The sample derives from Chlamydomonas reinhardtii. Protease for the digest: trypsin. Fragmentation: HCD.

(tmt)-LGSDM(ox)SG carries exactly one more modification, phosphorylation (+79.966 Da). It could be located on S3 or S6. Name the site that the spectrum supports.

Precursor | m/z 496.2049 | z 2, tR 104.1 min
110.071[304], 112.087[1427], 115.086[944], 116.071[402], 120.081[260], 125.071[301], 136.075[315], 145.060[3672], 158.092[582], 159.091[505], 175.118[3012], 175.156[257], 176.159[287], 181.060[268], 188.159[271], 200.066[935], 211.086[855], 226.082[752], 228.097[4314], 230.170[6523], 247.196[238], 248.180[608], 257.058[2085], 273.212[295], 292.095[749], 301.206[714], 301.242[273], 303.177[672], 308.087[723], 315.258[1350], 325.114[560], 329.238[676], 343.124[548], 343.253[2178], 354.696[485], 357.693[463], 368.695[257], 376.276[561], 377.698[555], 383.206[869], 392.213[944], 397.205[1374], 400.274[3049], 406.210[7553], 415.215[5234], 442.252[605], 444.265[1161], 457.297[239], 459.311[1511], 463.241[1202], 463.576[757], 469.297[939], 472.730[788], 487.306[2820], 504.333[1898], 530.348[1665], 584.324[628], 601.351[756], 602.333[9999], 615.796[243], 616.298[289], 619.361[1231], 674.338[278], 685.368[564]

There is a fit between b3+ at 487.306 and b4+ at 602.333 and S6, and none between b3+ at 487.306 and b4+ at 602.333 and S3. The location is S6: (tmt)-LGSDM(ox)S(ph)G.

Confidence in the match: very strong, 98%
Explained peaks:
145.06,y2-H3PO4+
230.17,tag ion
292.10,y3-H3PO4+
315.26,a1+
343.25,b1+
400.27,b2+
459.31,a3+
469.30,b3-H2O+
487.31,b3+
584.32,b4-H2O+
602.33,b4+
685.37,b5-CH4SO+